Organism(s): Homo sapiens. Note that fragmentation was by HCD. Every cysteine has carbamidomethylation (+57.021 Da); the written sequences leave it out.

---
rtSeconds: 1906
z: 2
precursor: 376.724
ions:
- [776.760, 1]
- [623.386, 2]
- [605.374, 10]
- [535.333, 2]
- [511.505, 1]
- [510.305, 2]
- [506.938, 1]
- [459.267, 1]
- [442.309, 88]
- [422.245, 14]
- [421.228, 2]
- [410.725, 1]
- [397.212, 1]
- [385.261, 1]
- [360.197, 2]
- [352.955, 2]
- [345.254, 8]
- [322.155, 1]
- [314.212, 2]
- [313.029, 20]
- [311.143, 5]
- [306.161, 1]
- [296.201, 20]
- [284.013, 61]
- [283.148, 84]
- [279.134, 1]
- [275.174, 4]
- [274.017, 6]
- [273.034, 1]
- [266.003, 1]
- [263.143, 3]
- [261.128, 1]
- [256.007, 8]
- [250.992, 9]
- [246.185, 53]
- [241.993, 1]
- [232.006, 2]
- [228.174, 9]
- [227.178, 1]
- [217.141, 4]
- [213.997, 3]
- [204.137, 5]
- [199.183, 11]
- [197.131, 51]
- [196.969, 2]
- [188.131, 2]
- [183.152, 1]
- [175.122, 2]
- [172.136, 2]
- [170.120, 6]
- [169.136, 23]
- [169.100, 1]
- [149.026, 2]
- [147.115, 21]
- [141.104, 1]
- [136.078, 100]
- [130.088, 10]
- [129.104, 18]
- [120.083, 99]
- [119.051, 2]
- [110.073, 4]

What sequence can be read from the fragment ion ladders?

The precursor, m/z 376.724 with charge state 2+, has neutral mass 751.433 Da.

From the C-terminus, the y series, with water plus one proton (19.018) as its origin:
y1 147.115: +128.097 = K
y2 246.185: +99.070 = V
y3 345.254: +99.069 = V
y4 442.309: +97.055 = P
y5 605.374: +163.065 = Y
Between the last y ion and the whole peptide (MH+): 147.07 = F

The match is the peptide FYPVVK. Its calculated mass is 751.427 Da.

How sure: very strong
Ion assignments:
F immonium: 120.083
y1-H2O: 129.104
y1-NH3: 130.088
Y immonium: 136.078
y1: 147.115
int. PV-CO: 169.136
int. PV: 197.131
y2-H2O: 228.174
y2: 246.185
int. YP: 261.128
a2: 283.148
int. PVV: 296.201
b2: 311.143
y3: 345.254
int. YPV: 360.197
y4: 442.309
int. YPVV: 459.267
y5: 605.374